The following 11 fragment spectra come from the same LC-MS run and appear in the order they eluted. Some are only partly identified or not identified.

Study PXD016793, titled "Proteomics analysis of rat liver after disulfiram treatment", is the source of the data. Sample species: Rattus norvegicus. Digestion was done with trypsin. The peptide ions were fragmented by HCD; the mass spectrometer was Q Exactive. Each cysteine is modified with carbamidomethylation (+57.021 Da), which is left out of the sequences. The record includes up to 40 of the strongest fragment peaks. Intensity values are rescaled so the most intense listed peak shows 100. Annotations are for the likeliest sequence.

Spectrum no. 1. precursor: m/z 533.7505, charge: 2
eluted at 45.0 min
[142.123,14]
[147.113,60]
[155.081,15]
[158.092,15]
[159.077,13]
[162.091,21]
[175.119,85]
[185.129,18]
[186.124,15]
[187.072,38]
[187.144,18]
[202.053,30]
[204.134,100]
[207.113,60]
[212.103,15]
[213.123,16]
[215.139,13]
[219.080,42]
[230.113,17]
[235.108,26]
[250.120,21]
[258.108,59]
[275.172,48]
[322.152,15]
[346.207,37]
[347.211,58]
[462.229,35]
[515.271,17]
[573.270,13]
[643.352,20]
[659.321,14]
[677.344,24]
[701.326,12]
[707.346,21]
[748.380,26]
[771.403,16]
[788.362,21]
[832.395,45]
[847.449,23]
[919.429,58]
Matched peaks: y1 147.113 | a2 207.113 | y7 919.429 | y6 832.395 | y3 462.229 | b2 235.108 | y4-NH3 573.270 | y5-NH3 701.326
Best match: FSNQQWEK
Conf.: 0.95
Chemical formula: C48H67N13O15
Calculated mass: 1065.4880 Da
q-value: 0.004

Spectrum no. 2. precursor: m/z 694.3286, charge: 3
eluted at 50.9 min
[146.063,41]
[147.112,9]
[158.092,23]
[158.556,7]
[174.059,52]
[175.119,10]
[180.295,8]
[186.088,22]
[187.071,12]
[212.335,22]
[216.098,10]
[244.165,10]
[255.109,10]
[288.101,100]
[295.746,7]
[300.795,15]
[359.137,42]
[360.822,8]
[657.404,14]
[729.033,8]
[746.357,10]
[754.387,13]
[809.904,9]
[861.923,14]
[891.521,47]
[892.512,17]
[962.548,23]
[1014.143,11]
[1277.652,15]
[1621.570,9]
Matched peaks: b2 288.101 | b1 174.059 | y8 891.521 | b3 359.137 | a1 146.063 | y9 962.548 | internal NA-CO 158.092 | internal NA 186.088 | y12 1277.652 | y6 657.404 | y16^2 861.923 | y14^2 754.387 | internal EG 187.071 | internal SQ 216.098 | y15-NH3^2 809.904 | y1 147.112
Best match: [+42.0106]-MNASQTEGEEAPHSGRPIK
Conf.: 0.99
Chemical formula: C85H137N27O32S
Calculated mass: 2079.9644 Da
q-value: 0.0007

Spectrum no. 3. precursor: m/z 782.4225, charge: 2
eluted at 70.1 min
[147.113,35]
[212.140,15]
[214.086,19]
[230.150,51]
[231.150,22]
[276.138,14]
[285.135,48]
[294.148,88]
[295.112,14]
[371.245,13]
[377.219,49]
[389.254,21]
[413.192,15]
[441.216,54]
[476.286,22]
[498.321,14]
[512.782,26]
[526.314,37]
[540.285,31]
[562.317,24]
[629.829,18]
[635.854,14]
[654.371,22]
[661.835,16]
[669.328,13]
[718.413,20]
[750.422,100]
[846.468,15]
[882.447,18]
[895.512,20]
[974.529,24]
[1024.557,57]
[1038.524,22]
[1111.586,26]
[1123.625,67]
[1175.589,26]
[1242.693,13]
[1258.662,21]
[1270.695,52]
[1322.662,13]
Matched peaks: p-CH4SO^2 750.422 | y2 294.148 | b9 1123.625 | b8 1024.557 | y3 441.216 | b10 1270.695 | y2-CH4SO 230.150 | y3-CH4SO 377.219 | internal FH 285.135 | b4 526.314 | y1 147.113 | y4 540.285 | y9-CH4SO 1111.586 | y9 1175.589 | b8^2 512.782 | y8-CH4SO 974.529 | b9^2 562.317 | y4-CH4SO 476.286 | y8 1038.524 | b5 654.371 | y10-CH4SO 1258.662 | b3 389.254 | y6-CH4SO 718.413 | b7 895.512 | y10-CH4SO^2 629.829 | y10^2 661.835 | internal FHQ 413.192 | y7-CH4SO 846.468 | y2-H2O 276.138 | internal FM[+15.9949] 295.112 | b10^2 635.854 | a4 498.321 | y10 1322.662 | a10 1242.693 | y5 669.328 | b3-H2O 371.245
Best match: KIFHQQLEVFM[+15.9949]K
Conf.: 0.99
Chemical formula: C73H114N18O18S
Calculated mass: 1562.8279 Da
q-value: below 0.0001

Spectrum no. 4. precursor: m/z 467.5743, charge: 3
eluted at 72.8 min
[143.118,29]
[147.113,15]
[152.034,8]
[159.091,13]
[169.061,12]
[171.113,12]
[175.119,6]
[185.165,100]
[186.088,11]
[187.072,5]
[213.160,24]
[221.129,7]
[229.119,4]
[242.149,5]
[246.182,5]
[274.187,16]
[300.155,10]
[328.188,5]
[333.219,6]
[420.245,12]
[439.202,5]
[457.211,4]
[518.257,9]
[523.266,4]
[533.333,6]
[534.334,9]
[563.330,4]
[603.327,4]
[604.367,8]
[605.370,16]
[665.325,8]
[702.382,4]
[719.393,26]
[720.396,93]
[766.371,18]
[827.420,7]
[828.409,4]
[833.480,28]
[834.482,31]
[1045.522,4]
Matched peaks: y1 147.113 | imm. W 159.091 | b2-NH3 169.061 | b2 186.088 | y7 827.420 | y9 1045.522 | y9^2 523.266 | y5 603.327
Best match: GQGIAFSHGNVWK
Conf.: 0.90
Chemical formula: C64H93N19O17
Calculated mass: 1399.6997 Da
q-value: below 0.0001
Another precursor seems to contribute: VLDALSSVK (2+), giving b2 213.160 | y2 246.182 | b3 328.188 | y4 420.245 | y5 533.333 | y6 604.367 | y7 719.393

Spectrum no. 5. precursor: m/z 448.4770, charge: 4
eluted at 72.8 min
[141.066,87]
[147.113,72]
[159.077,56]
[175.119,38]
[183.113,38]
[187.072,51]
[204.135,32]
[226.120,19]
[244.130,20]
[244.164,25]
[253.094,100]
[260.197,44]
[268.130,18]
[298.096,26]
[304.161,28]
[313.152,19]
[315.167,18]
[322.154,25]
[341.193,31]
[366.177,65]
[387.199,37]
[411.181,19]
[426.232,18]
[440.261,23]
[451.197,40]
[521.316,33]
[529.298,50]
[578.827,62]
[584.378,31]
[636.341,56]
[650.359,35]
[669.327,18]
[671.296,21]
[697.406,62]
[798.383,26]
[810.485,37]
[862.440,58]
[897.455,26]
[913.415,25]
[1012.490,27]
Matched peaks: b2 253.094 | b3 366.177 | y3 451.197 | y1 175.119 | y3-CH4SO 387.199 | y2 304.161
Best match: DHLPGLRPEPDIM[+15.9949]ER
Conf.: 0.90
Chemical formula: C76H123N23O25S
Calculated mass: 1789.8781 Da
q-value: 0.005

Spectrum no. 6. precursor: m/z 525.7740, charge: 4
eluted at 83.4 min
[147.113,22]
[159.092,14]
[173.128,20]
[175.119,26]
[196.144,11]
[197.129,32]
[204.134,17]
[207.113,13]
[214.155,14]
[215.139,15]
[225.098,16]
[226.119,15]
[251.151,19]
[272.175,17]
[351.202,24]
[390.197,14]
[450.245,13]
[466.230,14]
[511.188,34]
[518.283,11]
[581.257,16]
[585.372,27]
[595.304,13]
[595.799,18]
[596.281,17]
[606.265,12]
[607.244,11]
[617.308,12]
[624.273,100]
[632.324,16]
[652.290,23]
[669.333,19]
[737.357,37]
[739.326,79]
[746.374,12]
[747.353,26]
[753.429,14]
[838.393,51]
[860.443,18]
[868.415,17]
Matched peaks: y5 585.372 | y1 175.119 | b2 251.151 | b4 450.245
Best match: HLAQAGDELDHSIQPTLVR
Conf.: 0.60
Another precursor seems to contribute: SHDGNLLVSADDFGK (3+), giving y1 147.113 | y2 204.134 | b2 225.098 | y3 351.202 | y4 466.230 | b5 511.188 | y5 581.257 | b6 624.273 | y6 652.290 | b7 737.357 | y7 739.326 | y8 838.393

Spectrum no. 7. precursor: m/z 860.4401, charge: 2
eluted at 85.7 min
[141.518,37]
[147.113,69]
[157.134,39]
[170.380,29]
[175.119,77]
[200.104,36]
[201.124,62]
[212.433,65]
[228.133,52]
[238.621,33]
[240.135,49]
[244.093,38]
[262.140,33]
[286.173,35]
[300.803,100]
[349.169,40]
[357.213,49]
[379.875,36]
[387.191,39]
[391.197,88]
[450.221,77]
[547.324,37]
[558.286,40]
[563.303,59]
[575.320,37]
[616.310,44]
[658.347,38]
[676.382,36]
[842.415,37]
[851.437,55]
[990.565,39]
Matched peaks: y4 450.221 | y1 147.113 | y5 563.303 | p-H2O^2 851.437 | internal LDK 357.213 | b2-H2O 240.135 | y3 349.169 | b3 387.191 | y8 990.565 | y11-H2O^2 658.347 | y6 676.382 | y2 262.140
Best match: EKEDLDKWILTSDK
Conf.: 0.99
Chemical formula: C76H122N18O27
Calculated mass: 1718.8727 Da
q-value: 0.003

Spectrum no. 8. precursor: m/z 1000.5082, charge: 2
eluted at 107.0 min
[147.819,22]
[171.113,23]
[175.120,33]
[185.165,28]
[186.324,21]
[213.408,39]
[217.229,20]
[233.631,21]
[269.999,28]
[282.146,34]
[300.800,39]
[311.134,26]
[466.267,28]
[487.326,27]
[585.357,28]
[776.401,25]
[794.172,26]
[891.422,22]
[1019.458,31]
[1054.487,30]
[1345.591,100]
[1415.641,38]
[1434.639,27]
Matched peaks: y12 1415.641 | y9 1054.487 | b5 585.357 | y5 487.326 | y7 776.401 | y8 891.422
Best match: KIETITM[+15.9949]IYDCEGLGLK
Conf.: 0.90
Chemical formula: C87H146N20O29S2
Calculated mass: 1999.0006 Da
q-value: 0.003

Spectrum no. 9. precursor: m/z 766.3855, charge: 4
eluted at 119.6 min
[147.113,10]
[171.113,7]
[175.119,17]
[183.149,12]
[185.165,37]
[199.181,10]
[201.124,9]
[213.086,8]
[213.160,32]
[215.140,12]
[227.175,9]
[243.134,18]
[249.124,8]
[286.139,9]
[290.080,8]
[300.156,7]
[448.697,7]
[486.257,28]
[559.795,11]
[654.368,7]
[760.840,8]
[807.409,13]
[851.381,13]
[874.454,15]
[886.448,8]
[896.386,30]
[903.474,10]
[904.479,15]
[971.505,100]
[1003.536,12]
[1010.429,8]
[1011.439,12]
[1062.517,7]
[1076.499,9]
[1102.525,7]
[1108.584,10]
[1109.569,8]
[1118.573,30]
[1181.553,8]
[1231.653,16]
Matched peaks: y8 971.505 | a2 185.165 | b2 213.160 | y9 1118.573 | y8^2 486.257 | internal IE 243.134 | y1 175.119 | y10 1231.653 | y7 874.454 | internal IE-CO 215.140 | y9^2 559.795 | internal LI-CO 199.181 | internal LI 227.175 | internal EC 290.080 | y5 654.368
Best match: VLIEAM[+15.9949]VDRAEAECEVLFPGYTHLQR
Conf.: 0.90
Chemical formula: C134H212N36O42S2
Calculated mass: 3061.5001 Da
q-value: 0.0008

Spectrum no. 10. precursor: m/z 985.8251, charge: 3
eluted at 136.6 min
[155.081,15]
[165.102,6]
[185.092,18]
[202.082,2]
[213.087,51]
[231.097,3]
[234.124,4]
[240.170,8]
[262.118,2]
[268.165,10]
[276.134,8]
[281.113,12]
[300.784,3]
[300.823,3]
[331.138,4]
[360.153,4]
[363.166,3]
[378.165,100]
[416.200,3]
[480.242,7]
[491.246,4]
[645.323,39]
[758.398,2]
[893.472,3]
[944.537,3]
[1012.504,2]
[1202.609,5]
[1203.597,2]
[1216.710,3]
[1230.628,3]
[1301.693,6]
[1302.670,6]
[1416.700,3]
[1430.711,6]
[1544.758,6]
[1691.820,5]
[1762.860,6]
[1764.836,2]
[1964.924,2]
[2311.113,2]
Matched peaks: y3 378.165 | internal PD 213.087 | y6 645.323 | internal PD-CO 185.092 | internal PG 155.081 | y2 281.113 | internal LPG 268.165 | b2 276.134 | internal PGLPD 480.242 | b12 1301.693 | b14 1544.758 | b16 1762.860 | b13 1430.711 | b11 1202.609 | b15 1691.820 | y4 491.246 | y3-H2O 360.153 | internal NF-CO 234.124 | b3 363.166 | b9 944.537 | b4-H2O 416.200 | y7 758.398 | internal NF 262.118 | y22-NH3^2 1203.597 | internal SN 202.082 | b21 2311.113
Best match: FQSAVAALREEVENFASNFSLPGLPDF
Conf.: 0.99
Chemical formula: C135H199N33O42
Calculated mass: 2954.4450 Da
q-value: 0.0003

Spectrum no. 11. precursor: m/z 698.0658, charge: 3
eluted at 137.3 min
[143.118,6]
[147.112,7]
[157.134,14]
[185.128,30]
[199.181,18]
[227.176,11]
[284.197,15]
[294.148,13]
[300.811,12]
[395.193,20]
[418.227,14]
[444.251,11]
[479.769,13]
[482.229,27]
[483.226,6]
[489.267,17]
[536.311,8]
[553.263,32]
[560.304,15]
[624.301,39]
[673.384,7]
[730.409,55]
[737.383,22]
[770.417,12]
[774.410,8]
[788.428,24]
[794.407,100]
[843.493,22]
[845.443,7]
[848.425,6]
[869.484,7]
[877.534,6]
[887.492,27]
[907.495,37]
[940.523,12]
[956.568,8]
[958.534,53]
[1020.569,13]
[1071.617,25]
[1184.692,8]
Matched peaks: y8 794.407 | y8-CH4SO 730.409 | b10 958.534 | y6 624.301 | y9 907.495 | y5 553.263 | b2 185.128 | y4 482.229 | b9 887.492 | b11 1071.617 | b8 788.428 | y7 737.383 | y9-CH4SO 843.493 | y3 395.193 | internal IL-CO 199.181 | y5-CH4SO 489.267 | internal VAI 284.197 | y6-CH4SO 560.304 | a2 157.134 | y4-CH4SO 418.227 | y10 1020.569 | y2 294.148 | b10-H2O 940.523 | b8-H2O 770.417 | internal IL 227.176 | b12 1184.692 | b9-H2O 869.484 | y1 147.112 | y7-CH4SO 673.384
Best match: IAAQGFTVVAILLGLAASTM[+15.9949]K as its M+1 isotope
Conf.: 0.90
Chemical formula: C95H163N23O27S
Calculated mass: 2090.1809 Da